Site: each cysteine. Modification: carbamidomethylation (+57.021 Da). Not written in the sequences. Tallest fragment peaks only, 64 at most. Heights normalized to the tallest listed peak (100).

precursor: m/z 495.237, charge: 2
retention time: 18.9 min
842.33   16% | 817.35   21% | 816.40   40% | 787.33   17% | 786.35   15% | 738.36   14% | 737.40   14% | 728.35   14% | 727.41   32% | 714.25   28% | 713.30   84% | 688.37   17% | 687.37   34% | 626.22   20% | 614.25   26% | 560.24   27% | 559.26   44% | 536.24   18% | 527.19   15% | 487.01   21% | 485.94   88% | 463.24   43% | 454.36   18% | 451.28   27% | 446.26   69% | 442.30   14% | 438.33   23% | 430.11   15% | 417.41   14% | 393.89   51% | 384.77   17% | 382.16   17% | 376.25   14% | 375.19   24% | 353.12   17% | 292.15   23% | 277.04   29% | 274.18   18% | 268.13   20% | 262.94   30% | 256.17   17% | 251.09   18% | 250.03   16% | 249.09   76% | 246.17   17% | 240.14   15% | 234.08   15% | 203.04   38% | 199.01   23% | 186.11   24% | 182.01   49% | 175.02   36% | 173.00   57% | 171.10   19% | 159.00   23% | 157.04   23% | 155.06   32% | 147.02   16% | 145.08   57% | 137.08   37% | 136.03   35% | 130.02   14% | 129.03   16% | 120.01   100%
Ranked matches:
  FESVENEK(+8): secure
Formula: C36[13C]6H64N8[15N]2O17; Calculated monoisotopic mass: 988.4593 Da; Bonds covered: 5 of 7; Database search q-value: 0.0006; Species: Saccharomyces cerevisiae; Observed mass: 988.459 Da; Order taken from the database: E5-E7
Identified fragments: y1 155.06 | y4 527.19 | y5 626.22 | y6 713.30 | y7 842.33 | b2 277.04 | b4 463.24 | y1-18 137.08 | a2 249.09 | precursor-18^2+ 485.94 | y6 isotope 714.25

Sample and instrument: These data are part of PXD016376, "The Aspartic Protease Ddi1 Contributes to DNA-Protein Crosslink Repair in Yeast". Material from Saccharomyces cerevisiae was analysed. The sample: material: chromatin fraction. Cleaved with trypsin. Instrument = Orbitrap Fusion; fragmentation = HCD. MS2 resolution: low (0.5 m/z tolerance).